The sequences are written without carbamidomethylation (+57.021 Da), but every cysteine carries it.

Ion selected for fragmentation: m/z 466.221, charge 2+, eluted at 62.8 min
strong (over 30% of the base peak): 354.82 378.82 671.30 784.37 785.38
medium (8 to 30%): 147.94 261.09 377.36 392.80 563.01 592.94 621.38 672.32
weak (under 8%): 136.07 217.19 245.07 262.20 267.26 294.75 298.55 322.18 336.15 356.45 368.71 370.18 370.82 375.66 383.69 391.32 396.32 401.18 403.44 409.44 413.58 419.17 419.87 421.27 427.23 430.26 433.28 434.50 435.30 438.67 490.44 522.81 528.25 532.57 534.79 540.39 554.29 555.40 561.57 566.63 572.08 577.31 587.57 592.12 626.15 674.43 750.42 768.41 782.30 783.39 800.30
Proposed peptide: YGRYMLE (confidence 0.99)
Formula: C42H62N10O12S
Calculated monoisotopic mass: 930.4269 Da
Backbone bonds with an ion: 5 of 6
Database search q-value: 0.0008
Ions assigned: {"y1": 147.94, "y2": 261.09, "b3": 377.36, "b6^2+": 392.80, "b4": 540.39, "b5": 671.30, "b5 13C": 672.32, "y6-18": 750.42, "y6": 768.41, "b6": 784.37, "b6 13C": 785.38}

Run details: Material from Schizosaccharomyces pombe OY26 was analysed. Conditions of this sample: strain: oy26; material: whole cell lysate; extract: in-gel digest with GluC. Enzyme: Glu-C. Fragmentation was carried out by CID, with LTQ Orbitrap Elite as the instrument. Fragment tolerance: 0.5 m/z.